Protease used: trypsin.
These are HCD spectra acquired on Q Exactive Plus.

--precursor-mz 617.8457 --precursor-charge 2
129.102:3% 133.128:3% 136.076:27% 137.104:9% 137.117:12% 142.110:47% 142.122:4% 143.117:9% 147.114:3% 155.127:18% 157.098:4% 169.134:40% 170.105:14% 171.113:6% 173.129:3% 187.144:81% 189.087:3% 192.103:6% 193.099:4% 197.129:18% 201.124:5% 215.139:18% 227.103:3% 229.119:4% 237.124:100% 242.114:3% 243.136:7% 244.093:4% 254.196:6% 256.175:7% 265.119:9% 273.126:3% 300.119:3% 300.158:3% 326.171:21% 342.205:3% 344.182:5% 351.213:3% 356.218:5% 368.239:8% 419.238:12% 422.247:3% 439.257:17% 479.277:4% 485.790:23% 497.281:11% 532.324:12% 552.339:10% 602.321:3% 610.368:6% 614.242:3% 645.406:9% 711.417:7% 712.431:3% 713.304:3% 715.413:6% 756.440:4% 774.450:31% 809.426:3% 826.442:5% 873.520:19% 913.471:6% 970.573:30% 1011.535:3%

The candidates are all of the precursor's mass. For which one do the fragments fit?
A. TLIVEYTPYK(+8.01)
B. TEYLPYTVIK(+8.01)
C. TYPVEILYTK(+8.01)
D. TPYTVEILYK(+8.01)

Option C. b and y ion matches: 2 for A, 1 for B, 10 for C and 2 for D.

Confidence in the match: very high, 99%
What each peak is:
| m/z | ion |
|---|---|
| 136.076 | Imm-Y |
| 137.117 | y1-18 |
| 155.127 | y1 |
| 237.124 | a2 |
| 256.175 | y2 |
| 265.119 | b2 |
| 326.171 | internal PVE |
| 342.205 | internal VEI |
| 356.218 | internal EIL |
| 419.238 | y3 |
| 439.257 | internal PVEI |
| 485.790 | y8^2 |
| 532.324 | y4 |
| 552.339 | internal PVEIL |
| 645.406 | y5 |
| 756.440 | y6-18 |
| 774.450 | y6 |
| 873.520 | y7 |
| 970.573 | y8 |